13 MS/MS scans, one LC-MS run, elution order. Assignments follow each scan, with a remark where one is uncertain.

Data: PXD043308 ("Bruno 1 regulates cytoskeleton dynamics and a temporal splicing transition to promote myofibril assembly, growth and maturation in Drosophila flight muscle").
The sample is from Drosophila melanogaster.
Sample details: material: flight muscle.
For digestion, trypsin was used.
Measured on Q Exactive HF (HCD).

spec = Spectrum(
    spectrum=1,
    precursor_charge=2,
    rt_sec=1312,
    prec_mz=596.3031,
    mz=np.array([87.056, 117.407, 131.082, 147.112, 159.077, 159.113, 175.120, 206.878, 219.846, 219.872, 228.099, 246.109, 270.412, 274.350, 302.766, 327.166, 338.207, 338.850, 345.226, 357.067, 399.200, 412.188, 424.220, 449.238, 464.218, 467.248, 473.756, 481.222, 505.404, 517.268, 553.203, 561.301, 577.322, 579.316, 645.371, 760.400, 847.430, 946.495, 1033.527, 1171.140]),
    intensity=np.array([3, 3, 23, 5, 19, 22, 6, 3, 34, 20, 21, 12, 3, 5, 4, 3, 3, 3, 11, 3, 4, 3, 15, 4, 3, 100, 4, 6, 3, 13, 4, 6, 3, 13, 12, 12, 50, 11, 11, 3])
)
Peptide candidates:
* SASVSDK[Carbamidomethyl]DVAR	0.75
Fragment annotation: [(131.082, "a2"), (159.077, "b2"), (175.120, "y1"), (228.099, "b3-H2O"), (246.109, "b3"), (327.166, "b4-H2O"), (345.226, "y3"), (424.220, "y7 2+"), (473.756, "y8 2+"), (517.268, "y9 2+"), (645.371, "y5"), (760.400, "y6"), (847.430, "y7"), (946.495, "y8"), (1033.527, "y9")]

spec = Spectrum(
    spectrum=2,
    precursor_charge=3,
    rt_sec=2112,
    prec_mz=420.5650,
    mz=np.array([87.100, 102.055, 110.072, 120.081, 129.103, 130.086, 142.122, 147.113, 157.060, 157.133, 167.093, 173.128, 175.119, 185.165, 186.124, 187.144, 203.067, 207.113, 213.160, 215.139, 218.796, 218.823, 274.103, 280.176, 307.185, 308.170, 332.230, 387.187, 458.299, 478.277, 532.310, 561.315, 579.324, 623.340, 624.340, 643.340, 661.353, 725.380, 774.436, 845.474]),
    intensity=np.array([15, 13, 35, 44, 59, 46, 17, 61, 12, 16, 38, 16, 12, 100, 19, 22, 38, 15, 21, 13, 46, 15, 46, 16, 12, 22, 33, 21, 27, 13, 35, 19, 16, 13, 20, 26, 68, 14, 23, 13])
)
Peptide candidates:
* VLSDAIEAEK[Carbamidomethyl]K	0.75
Fragment annotation: [(102.055, "imm(E)"), (129.103, "y1-H2O"), (130.086, "y1-NH3"), (147.113, "y1"), (185.165, "a2"), (213.160, "b2"), (274.103, "internal SDA"), (332.230, "y2"), (387.187, "internal LSDA"), (532.310, "y4"), (643.340, "y5-H2O"), (661.353, "y5"), (774.436, "y6"), (845.474, "y7")]

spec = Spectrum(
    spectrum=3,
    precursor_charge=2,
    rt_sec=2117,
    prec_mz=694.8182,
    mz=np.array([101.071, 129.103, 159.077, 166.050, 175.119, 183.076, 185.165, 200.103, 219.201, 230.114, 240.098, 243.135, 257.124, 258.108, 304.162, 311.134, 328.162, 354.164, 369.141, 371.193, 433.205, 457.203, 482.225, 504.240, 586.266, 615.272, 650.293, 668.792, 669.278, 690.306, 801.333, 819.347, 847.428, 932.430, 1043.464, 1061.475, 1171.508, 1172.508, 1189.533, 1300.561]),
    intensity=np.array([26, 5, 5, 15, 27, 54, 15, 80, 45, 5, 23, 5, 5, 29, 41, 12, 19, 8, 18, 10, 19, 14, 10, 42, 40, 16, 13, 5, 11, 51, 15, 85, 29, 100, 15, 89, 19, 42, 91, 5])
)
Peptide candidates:
* AQQELEE[Carbamidomethyl]AEER	0.70
Fragment annotation: [(101.071, "imm(Q)"), (175.119, "y1"), (183.076, "b2-NH3"), (200.103, "b2"), (230.114, "internal QE-CO"), (240.098, "internal QE-H2O"), (243.135, "internal EL"), (257.124, "internal QQ"), (258.108, "internal QE"), (304.162, "y2"), (311.134, "b3-NH3"), (328.162, "b3"), (371.193, "internal QEL"), (433.205, "y3"), (457.203, "b4"), (504.240, "y4"), (586.266, "y9-H2O 2+"), (650.293, "y10-H2O 2+"), (690.306, "y5"), (801.333, "y6-H2O"), (819.347, "y6"), (932.430, "y7"), (1043.464, "y8-H2O"), (1061.475, "y8"), (1172.508, "y9-NH3"), (1189.533, "y9"), (1300.561, "y10-NH3")]

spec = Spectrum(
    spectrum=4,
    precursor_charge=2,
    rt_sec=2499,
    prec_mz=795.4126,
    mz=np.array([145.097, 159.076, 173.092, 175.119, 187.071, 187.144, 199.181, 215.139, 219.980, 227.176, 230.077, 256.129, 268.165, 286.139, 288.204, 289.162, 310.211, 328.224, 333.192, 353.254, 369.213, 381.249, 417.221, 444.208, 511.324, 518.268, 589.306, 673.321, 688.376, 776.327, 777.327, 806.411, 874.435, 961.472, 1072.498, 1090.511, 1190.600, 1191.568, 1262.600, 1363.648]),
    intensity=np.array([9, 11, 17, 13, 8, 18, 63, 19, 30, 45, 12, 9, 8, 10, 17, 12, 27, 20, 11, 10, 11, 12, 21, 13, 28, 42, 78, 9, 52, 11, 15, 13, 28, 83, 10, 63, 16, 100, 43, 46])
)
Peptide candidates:
* LLTATESE[Carbamidomethyl]VATQNR	0.90
Molecular formula: C65H112N20O26; Theoretical neutral mass: 1588.8057 Da; From protein: Tropomyosin-2 (Tm2, P09491)
Fragment annotation: [(145.097, "internal TA-CO"), (173.092, "internal TA"), (175.119, "y1"), (187.144, "internal LT-CO"), (199.181, "a2"), (215.139, "internal LT"), (227.176, "b2"), (286.139, "internal E[Carbamidomethyl]V"), (289.162, "y2"), (310.211, "b3-H2O"), (328.224, "b3"), (381.249, "b4-H2O"), (417.221, "y3"), (444.208, "internal SE[Carbamidomethyl]VA"), (518.268, "y4"), (589.306, "y5"), (673.321, "y12-H2O 2+"), (688.376, "y6"), (874.435, "y7"), (961.472, "y8"), (1072.498, "y9-H2O"), (1090.511, "y9"), (1191.568, "y10"), (1262.600, "y11"), (1363.648, "y12")]

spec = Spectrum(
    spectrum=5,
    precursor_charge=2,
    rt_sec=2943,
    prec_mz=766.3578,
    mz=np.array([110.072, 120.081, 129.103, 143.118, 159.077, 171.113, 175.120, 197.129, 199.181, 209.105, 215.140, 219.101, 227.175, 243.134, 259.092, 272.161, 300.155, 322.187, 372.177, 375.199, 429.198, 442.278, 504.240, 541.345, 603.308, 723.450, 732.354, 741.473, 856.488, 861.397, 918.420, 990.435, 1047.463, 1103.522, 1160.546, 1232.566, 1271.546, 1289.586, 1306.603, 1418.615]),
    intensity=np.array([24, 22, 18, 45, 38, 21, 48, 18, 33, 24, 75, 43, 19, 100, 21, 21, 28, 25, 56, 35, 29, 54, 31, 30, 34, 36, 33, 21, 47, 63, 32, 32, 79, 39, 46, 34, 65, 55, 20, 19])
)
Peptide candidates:
* IEELE[Carbamidomethyl]EEVEAER	0.50
* IEELEE[Carbamidomethyl]EVEAER	0.15
* IEE[Carbamidomethyl]LEEEVEAER	0.05
The doubt is over which residue is modified.
Fragment annotation for the leading candidate: [(175.120, "y1"), (215.140, "a2"), (243.134, "b2"), (259.092, "internal EE"), (272.161, "internal LE[Carbamidomethyl]-CO"), (300.155, "internal LE[Carbamidomethyl]"), (372.177, "b3"), (375.199, "y3"), (429.198, "internal ELE[Carbamidomethyl]"), (504.240, "y4"), (603.308, "y5"), (732.354, "y6"), (861.397, "y7"), (1047.463, "y8"), (1160.546, "y9"), (1289.586, "y10"), (1418.615, "y11")]

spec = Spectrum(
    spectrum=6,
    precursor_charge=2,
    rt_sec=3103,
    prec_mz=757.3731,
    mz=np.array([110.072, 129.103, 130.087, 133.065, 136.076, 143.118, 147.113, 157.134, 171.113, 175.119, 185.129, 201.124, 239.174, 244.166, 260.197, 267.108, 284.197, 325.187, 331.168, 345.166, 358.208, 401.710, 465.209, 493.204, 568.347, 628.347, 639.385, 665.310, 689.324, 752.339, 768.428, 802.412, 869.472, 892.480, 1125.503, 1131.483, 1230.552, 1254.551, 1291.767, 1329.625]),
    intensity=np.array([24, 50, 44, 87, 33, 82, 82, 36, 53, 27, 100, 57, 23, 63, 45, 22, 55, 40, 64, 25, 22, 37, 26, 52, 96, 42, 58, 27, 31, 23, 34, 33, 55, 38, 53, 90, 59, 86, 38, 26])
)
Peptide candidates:
* IAVVSYEPEDEIK plus a sodium ion in place of a proton (+21.982 Da), site not determined	0.90
From protein: Glutathione S-transferase S1 (GstS1, P41043)
Fragment annotation: [(129.103, "y1-H2O"), (130.087, "y1-NH3"), (136.076, "imm(Y)"), (147.113, "y1"), (157.134, "a2"), (185.129, "b2"), (260.197, "y2"), (284.197, "b3"), (665.310, "y11 2+"), (1125.503, "b10"), (1131.483, "y9"), (1230.552, "y10"), (1254.551, "b11"), (1329.625, "y11")]

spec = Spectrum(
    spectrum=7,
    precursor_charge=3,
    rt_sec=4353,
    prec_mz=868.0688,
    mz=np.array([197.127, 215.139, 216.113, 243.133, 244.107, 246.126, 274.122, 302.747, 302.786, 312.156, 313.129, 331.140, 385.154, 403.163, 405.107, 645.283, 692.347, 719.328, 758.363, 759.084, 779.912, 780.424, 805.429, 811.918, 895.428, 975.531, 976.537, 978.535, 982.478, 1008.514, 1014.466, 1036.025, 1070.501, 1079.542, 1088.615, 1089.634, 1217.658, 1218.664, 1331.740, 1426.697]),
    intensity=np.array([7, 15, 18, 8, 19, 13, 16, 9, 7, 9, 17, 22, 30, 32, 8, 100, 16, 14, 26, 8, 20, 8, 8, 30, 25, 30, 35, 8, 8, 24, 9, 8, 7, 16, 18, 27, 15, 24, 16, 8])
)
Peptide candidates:
* GWSMLC[Carbamidomethyl]EDPVSM[Oxidation]LALHIPEEDR with an M+1 precursor	0.90
Molecular formula: C111H173N29O37S3; Theoretical neutral mass: 2600.1709 Da; From protein: Ryanodine receptor (RyR, Q24498)
Fragment annotation: [(197.127, "internal PV"), (216.113, "a2"), (244.107, "b2"), (246.126, "internal LC[Carbamidomethyl]-CO"), (274.122, "internal LC[Carbamidomethyl]"), (312.156, "internal DPV"), (313.129, "b3-H2O"), (331.140, "b3"), (385.154, "internal LC[Carbamidomethyl]E-H2O"), (403.163, "internal LC[Carbamidomethyl]E"), (405.107, "internal C[Carbamidomethyl]ED"), (645.283, "y5"), (758.363, "y6"), (779.912, "y14-CH4SO 2+"), (811.918, "y14 2+"), (895.428, "y7"), (1008.514, "y8"), (1070.501, "y18 2+"), (1079.542, "y9"), (1426.697, "y12")]

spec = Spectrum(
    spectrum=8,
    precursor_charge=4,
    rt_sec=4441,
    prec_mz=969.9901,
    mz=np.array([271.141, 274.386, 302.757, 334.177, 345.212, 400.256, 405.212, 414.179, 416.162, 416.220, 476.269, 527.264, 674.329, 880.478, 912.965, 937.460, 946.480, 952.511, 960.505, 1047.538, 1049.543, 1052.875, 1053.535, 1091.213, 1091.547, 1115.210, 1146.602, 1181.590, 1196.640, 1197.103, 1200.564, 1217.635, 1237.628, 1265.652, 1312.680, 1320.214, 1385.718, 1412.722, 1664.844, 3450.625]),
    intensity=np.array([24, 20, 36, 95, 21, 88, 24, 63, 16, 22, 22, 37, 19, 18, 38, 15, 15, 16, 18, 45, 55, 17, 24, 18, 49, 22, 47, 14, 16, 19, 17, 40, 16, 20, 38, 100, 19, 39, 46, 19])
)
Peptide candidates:
* VYAAQADGDESEPIFALPLRDVYHASQNDLILDTK with an M+2 precursor	0.90
Molecular formula: C172H264N44O58; Theoretical neutral mass: 3873.9061 Da; From protein: Stretchin-Mlck, isoform R (Strn-Mlck, A1ZA73)
Fragment annotation: [(271.141, "internal AAQ"), (334.177, "b3"), (405.212, "b4"), (476.269, "y4"), (880.478, "y23 3+"), (952.511, "y25 3+"), (1049.543, "y18 2+"), (1052.875, "y28 3+"), (1091.213, "y29 3+"), (1091.547, "y29 3+ 13C"), (1146.602, "y10"), (1217.635, "y11"), (1320.214, "y23 2+")]

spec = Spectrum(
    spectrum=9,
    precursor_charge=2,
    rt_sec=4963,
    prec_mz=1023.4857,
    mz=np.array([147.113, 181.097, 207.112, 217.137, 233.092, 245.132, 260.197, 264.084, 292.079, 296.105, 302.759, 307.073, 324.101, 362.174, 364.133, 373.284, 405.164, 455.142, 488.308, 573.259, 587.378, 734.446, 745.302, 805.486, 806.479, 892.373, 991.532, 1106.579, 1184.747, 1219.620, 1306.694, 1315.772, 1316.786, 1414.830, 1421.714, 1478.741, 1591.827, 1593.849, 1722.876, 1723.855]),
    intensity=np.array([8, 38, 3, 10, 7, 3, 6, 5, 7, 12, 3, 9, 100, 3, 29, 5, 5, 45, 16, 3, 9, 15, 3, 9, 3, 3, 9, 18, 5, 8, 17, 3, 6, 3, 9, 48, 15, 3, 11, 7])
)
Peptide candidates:
* YC[Carbamidomethyl]MIGDSLDE[Carbamidomethyl]AFVDLIK	0.75
Fragment annotation: [(147.113, "y1"), (217.137, "internal MI-CO"), (245.132, "internal MI"), (260.197, "y2"), (264.084, "internal C[Carbamidomethyl]M-CO"), (292.079, "internal C[Carbamidomethyl]M"), (296.105, "a2"), (324.101, "b2"), (362.174, "internal FVD"), (373.284, "y3"), (405.164, "internal C[Carbamidomethyl]MI"), (455.142, "b3"), (488.308, "y4"), (587.378, "y5"), (734.446, "y6"), (805.486, "y7"), (1106.579, "y9"), (1306.694, "y11"), (1421.714, "y12"), (1478.741, "y13"), (1591.827, "y14"), (1722.876, "y15")]

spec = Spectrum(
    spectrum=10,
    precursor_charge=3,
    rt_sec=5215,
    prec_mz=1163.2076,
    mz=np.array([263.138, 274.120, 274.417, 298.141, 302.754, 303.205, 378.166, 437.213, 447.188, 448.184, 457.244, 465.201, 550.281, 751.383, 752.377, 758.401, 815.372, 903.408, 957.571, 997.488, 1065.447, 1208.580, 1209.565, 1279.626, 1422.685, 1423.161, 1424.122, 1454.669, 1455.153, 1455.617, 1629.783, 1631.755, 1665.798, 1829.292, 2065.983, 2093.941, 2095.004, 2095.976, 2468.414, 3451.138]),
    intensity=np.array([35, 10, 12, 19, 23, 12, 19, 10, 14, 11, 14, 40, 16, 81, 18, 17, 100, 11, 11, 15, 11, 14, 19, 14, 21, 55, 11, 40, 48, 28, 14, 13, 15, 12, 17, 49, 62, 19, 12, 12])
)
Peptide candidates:
* YVDSLPFGYPFDRAIDEYEFFVPNM[Oxidation]YFK with an M+2 precursor	0.90
Molecular formula: C169H225N33O46S; Theoretical neutral mass: 3484.6002 Da; From protein: Larval serum protein 1 beta chain (Lsp1beta, P11996)
Fragment annotation: [(263.138, "b2"), (378.166, "b3"), (447.188, "b4-H2O"), (457.244, "y3"), (465.201, "b4"), (815.372, "y6"), (1208.580, "y9"), (1454.669, "y23 2+")]

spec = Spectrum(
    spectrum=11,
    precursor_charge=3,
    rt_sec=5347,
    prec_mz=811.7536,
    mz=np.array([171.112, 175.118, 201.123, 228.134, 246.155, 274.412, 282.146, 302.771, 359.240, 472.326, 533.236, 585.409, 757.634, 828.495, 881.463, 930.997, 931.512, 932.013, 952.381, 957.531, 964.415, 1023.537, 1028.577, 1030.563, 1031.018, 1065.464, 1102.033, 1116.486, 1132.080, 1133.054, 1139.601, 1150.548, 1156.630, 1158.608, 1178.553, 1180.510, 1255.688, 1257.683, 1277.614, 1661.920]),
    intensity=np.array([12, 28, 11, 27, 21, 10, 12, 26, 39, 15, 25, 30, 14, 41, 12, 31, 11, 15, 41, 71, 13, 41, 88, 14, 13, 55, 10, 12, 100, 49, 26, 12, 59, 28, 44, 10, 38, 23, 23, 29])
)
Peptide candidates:
* AVGC[Carbamidomethyl]GQVEELIVQAENELILAR with a sodium ion in place of a proton (+21.982 Da) (unlocalised)	0.90
From protein: NADH dehydrogenase (Ubiquinone) 13 kDa B subunit (ND-13B, Q9VTB4)
Fragment annotation: [(171.112, "b2"), (175.118, "y1"), (228.134, "b3"), (246.155, "y2"), (359.240, "y3"), (472.326, "y4"), (585.409, "y5"), (828.495, "y7"), (881.463, "y15 2+"), (930.997, "y16 2+"), (952.381, "b9"), (957.531, "y8"), (1023.537, "y18 2+"), (1028.577, "y9"), (1065.464, "b10"), (1132.080, "y20 2+"), (1139.601, "y10-NH3"), (1150.548, "a11"), (1156.630, "y10"), (1178.553, "b11"), (1255.688, "y11"), (1277.614, "b12")]

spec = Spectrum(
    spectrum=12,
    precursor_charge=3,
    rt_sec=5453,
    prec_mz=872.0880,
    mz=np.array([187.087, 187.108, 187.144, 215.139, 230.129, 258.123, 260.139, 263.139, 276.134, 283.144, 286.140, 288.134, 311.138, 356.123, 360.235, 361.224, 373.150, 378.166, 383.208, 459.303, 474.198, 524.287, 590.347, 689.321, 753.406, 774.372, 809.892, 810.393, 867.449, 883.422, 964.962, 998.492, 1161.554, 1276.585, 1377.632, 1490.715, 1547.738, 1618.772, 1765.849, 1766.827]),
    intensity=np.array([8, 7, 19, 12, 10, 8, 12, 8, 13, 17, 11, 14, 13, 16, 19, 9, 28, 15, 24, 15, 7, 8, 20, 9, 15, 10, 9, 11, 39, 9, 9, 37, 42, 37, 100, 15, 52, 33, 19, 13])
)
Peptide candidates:
* LTWADVYFAGITDYMNYMVK[Carbamidomethyl]R	0.75
Fragment annotation: [(187.144, "a2"), (215.139, "b2"), (230.129, "internal WA-CO"), (258.123, "internal WA"), (260.139, "internal TW-CO"), (263.139, "internal VY"), (276.134, "internal FAG"), (283.144, "internal YF-CO"), (286.140, "internal ADV"), (288.134, "internal TW"), (311.138, "internal YF"), (360.235, "y2"), (373.150, "internal WAD"), (378.166, "internal DVY"), (383.208, "b3-H2O"), (459.303, "y3"), (474.198, "internal TWAD"), (590.347, "y4"), (689.321, "y10 2+"), (753.406, "y5"), (774.372, "y12 2+"), (809.892, "y13 2+"), (810.393, "y13 2+ 13C"), (867.449, "y6"), (883.422, "y14 2+"), (964.962, "y15 2+"), (998.492, "y7"), (1161.554, "y8"), (1276.585, "y9"), (1377.632, "y10"), (1490.715, "y11"), (1547.738, "y12"), (1618.772, "y13"), (1765.849, "y14")]

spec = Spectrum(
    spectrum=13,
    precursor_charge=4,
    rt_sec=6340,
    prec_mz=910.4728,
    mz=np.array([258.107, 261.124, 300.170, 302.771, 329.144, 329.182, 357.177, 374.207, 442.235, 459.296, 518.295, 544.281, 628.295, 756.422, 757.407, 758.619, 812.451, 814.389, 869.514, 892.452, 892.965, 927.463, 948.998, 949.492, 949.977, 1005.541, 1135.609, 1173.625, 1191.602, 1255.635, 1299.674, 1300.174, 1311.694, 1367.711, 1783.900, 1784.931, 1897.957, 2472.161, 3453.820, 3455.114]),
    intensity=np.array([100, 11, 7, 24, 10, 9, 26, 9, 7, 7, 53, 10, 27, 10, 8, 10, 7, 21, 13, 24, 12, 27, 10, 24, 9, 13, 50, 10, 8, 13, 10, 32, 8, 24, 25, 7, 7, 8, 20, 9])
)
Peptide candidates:
* DAAVAEAWLIAQEPYLLSSELGHTIDEVENLIK with an M+1 precursor	0.90
Molecular formula: C164H257N39O54; Theoretical neutral mass: 3636.8563 Da
Fragment annotation: [(258.107, "b3"), (261.124, "internal PY"), (300.170, "y5-NH3 2+"), (329.144, "internal AQE"), (329.182, "a4"), (357.177, "b4"), (374.207, "internal PYL"), (628.295, "b7"), (757.407, "y20 3+"), (814.389, "b8"), (892.452, "y16 2+"), (927.463, "b9"), (948.998, "y17 2+"), (949.492, "y17 2+ 13C"), (1005.541, "y18 2+"), (1135.609, "y20 2+"), (1173.625, "y10"), (1191.602, "y21-NH3 2+"), (1255.635, "y22-NH3 2+"), (1299.674, "y23 2+"), (1300.174, "y23 2+ 13C"), (1367.711, "y12"), (1783.900, "y16")]